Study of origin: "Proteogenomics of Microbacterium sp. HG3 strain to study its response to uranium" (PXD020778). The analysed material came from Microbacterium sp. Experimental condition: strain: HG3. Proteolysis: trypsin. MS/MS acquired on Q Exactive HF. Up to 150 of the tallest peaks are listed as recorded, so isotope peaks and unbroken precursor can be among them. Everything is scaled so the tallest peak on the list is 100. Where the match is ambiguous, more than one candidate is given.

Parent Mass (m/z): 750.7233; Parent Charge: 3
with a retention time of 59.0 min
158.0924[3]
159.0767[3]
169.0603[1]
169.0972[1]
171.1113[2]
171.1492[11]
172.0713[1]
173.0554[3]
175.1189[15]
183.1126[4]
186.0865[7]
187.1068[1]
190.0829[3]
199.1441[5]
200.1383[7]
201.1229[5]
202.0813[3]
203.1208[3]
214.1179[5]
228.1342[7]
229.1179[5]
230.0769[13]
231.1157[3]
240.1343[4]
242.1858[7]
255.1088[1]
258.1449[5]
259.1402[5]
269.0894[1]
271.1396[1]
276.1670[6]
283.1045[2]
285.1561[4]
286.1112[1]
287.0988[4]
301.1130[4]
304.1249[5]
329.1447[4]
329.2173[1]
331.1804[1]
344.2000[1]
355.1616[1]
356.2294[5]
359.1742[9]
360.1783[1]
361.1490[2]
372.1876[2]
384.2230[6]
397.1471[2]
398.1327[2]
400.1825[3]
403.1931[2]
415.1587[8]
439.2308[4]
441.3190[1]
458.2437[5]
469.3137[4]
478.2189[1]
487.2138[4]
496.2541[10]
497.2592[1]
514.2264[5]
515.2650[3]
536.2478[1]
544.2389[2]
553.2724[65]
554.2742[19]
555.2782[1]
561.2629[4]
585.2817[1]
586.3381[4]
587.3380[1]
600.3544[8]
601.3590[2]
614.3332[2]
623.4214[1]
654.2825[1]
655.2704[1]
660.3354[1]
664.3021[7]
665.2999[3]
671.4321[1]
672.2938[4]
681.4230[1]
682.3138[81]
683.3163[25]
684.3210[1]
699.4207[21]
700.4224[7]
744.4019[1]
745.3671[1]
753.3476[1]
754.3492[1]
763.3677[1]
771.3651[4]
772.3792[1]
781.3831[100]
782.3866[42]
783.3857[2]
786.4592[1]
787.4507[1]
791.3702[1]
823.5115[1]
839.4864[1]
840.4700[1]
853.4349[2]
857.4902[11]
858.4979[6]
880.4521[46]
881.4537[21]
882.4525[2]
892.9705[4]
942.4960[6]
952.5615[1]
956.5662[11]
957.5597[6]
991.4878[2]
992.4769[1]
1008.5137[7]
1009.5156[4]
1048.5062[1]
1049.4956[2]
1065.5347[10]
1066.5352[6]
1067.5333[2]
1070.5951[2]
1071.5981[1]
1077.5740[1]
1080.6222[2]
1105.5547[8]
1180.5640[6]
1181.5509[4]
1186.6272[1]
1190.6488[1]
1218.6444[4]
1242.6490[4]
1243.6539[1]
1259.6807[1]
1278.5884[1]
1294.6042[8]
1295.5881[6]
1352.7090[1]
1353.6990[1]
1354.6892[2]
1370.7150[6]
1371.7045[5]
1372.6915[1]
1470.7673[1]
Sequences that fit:
1. LKNLMVSAVNDGQVVEGGYTR | 0.99
Modified residues: none | Elemental formula: C96H160N28O32S | Share of listed intensity explained: 84%
Marked peaks: 158.0924 = y1-NH3, 159.0767 = int(SA), 169.0972 = int(VS-H2O), 171.1113 = int(AV), 171.1492 = int(VV-CO), 173.0554 = int(DG), 175.1189 = y1, 186.0865 = int(GQ), 187.1068 = int(VS), 199.1441 = int(VV), 200.1383 = int(NL-CO), 201.1229 = int(VE-CO), 202.0813 = int(ND-CO), 203.1208 = int(MV-CO), 214.1179 = int(VN), 228.1342 = int(NL), 229.1179 = int(VE), 230.0769 = int(ND), 231.1157 = int(MV), 240.1343 = int(VSA-H2O), 242.1858 = b2, 258.1449 = int(VSA), 259.1402 = y2-NH3, 276.1670 = y2, 285.1561 = int(AVN), 287.0988 = int(NDG), 301.1130 = int(DGQ), 329.1447 = int(VND), 344.2000 = int(LMV), 356.2294 = b3, 359.1742 = int(NLM), 360.1783 = int(NLM) M+1, 372.1876 = int(SAVN), 384.2230 = int(GQVV), 400.1825 = int(AVND), 415.1587 = int(NDGQ), 439.2308 = y3, 441.3190 = a4, 458.2437 = int(NLMV), 469.3137 = b4, 496.2541 = y4, 497.2592 = y4 M+1, 536.2478 = y5-NH3, 553.2724 = y5, 554.2742 = y5 M+1, 555.2782 = y5 M+2, 600.3544 = b5, 601.3590 = b5 M+1, 664.3021 = y6-H2O, 665.2999 = y6-H2O M+1, 671.4321 = a6, 682.3138 = y6, 683.3163 = y6 M+1, 684.3210 = y6 M+2, 699.4207 = b6, 700.4224 = b6 M+1, 763.3677 = y7-H2O, 781.3831 = y7, 782.3866 = y7 M+1, 783.3857 = y7 M+2, 786.4592 = b7, 839.4864 = b8-H2O, 840.4700 = b8-NH3, 857.4902 = b8, 858.4979 = b8 M+1, 880.4521 = y8, 881.4537 = y8 M+1, 882.4525 = y8 M+2, 956.5662 = b9, 991.4878 = y9-NH3, 1008.5137 = y9, 1009.5156 = y9 M+1, 1048.5062 = y10-NH3, 1065.5347 = y10, 1066.5352 = y10 M+1, 1067.5333 = y10 M+2, 1070.5951 = b10, 1071.5981 = b10 M+1, 1180.5640 = y11, 1242.6490 = b12, 1243.6539 = b12 M+1, 1294.6042 = y12, 1352.7090 = b13-H2O, 1370.7150 = b13